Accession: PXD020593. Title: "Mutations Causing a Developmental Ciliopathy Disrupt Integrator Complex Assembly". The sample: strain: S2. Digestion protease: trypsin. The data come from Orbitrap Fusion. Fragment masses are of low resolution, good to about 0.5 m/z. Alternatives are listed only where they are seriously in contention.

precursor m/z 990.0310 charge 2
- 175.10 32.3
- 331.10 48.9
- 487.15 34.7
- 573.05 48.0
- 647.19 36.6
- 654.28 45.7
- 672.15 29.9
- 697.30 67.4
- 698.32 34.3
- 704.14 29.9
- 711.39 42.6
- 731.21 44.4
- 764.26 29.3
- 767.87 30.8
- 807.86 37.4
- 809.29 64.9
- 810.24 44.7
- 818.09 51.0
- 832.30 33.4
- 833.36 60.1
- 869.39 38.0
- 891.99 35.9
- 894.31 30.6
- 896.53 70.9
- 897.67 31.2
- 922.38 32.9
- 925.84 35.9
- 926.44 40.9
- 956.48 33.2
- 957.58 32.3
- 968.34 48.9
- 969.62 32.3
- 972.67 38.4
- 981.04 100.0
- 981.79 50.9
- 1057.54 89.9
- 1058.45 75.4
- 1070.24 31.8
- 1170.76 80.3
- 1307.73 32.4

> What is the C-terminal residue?
Lysine, symbol K.

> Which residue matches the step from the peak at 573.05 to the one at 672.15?
Spacing 99.10 -> valine (V), residue mass 99.07.

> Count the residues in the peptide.
Residue count: 18.

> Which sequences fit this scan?
SVEEQVHLTASTPLRPSK 0.99

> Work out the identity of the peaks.
981.04 precursor-H2O(2+), 1057.54 y10, 1170.76 y11, 1058.45 y10 13C, 697.30 y6, 809.29 b7, 331.10 y3, 573.05 b5, 654.28 y12(2+) or b6-H2O, 487.15 y4, 698.32 y6 13C, 832.30 y15(2+), 956.48 y9, 922.38 b8, 1307.73 y12, 767.87 y14(2+), 704.14 y13(2+), 672.15 b6

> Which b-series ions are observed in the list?
b5, b6, b7 and b8.

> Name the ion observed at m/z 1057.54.
The peak at m/z 1057.54 is the ion y10, which here means the last 10 residues (TASTPLRPSK), charge 1+.